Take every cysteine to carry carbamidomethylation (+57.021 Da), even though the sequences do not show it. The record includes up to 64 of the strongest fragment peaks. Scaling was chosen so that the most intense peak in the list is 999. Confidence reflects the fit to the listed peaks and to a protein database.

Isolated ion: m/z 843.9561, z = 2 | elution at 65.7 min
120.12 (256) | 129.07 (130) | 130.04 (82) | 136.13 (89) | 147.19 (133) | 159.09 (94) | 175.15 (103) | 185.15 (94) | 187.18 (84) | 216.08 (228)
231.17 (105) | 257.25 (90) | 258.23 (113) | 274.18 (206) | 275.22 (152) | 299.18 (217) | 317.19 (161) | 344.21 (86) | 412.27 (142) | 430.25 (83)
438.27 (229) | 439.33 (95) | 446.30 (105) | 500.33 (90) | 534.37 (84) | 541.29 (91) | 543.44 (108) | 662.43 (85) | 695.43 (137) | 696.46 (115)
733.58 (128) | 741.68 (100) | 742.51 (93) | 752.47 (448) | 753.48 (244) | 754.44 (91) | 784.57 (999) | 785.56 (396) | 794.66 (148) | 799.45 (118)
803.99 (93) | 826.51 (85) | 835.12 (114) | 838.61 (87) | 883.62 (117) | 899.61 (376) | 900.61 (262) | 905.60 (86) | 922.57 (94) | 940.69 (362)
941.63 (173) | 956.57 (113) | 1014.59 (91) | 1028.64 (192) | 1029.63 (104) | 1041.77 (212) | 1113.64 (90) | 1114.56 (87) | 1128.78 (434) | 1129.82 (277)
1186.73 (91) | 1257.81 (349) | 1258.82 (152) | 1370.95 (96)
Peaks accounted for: 175.15 (y(1) +R) | 446.30 (y(4) +SLA) | 784.57 (y(7) +PQL) | 883.62 (y(8) +V) | 940.69 (y(9) +G) | 1041.77 (y(10) +T) | 1128.78 (y(11) +S) | 1257.81 (y(12) +E) | 1370.95 (y(13) +L) | 216.08 (b(2) +SQ) | 317.19 (b(3) +T) | 430.25 (b(4) +L) | 299.18 (b(3)-H2O) | 412.27 (b(4)-H2O) | 541.29 (b(5)-H2O) | 835.12 (p-H2O^2) | 785.56 (y(7) M+1) | 941.63 (y(9) M+1) | 1129.82 (y(11) M+1) | 1258.82 (y(12) M+1)
Candidate: SQTLESTGVPQLSLAR
ID confidence: confident
Calculated mass: 1685.8948 Da
Error: +1.7 ppm
Intensity explained: 45%
Backbone bonds with an ion: 10 of 15
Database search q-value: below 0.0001
Protein match: Uncharacterized protein (TGME49_315750, S8EX86)
Order not shown by the fragments: S1-Q2, P10-L12, S13-A15

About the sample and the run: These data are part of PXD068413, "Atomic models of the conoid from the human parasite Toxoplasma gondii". Sampled organism(s): Toxoplasma gondii. Protein digestion was performed with trypsin. Spectrometer: Orbitrap Eclipse. Fragment masses are of low resolution, good to about 0.5 m/z.